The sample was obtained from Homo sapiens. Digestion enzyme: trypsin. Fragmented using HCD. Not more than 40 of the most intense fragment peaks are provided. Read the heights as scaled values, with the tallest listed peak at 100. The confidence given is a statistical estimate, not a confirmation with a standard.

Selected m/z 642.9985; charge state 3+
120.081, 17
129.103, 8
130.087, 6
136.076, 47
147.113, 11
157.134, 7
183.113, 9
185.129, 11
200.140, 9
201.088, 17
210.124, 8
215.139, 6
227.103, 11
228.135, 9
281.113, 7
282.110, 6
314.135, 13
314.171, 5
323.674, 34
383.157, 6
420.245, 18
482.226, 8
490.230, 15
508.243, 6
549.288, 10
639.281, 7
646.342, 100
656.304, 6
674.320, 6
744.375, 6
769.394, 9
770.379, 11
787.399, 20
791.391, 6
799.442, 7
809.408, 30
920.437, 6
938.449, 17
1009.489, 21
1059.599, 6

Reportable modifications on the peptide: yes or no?
Modifications to report: none.

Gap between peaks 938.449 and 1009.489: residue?
Gap of 71.040 observed, consistent with residue mass 71.037 for alanine (A).

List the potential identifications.
1. QVFDTTLLAEYPESSVK (0.99)

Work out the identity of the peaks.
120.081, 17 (immonium F)
129.103, 8 (y1-H2O)
130.087, 6 (y1-NH3)
136.076, 47 (immonium Y)
147.113, 11 (y1)
157.134, 7 (int LA-CO)
183.113, 9 (?)
185.129, 11 (int LA)
200.140, 9 (a2)
201.088, 17 (int AE)
210.124, 8 (b2-H2O)
215.139, 6 (int TL)
227.103, 11 (int PE)
228.135, 9 (b2)
281.113, 7 (?)
282.110, 6 (?)
314.135, 13 (int PES)
314.171, 5 (int LAE)
323.674, 34 (y6++)
383.157, 6 (?)
420.245, 18 (y4)
482.226, 8 (?)
490.230, 15 (b4)
508.243, 6 (?)
549.288, 10 (y5)
639.281, 7 (?)
646.342, 100 (y6)
656.304, 6 (?)
674.320, 6 (b6-H2O)
744.375, 6 (?)
769.394, 9 (?)
770.379, 11 (?)
787.399, 20 (b7-H2O)
791.391, 6 (y7-H2O)
799.442, 7 (?)
809.408, 30 (y7)
920.437, 6 (y8-H2O)
938.449, 17 (y8)
1009.489, 21 (y9)
1059.599, 6 (?)

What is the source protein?
Protein-lysine methyltransferase METTL21C (METTL21C, Q5VZV1), residues 239 to 255.

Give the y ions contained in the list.
y1, y4, y5, y6, y7, y8 and y9.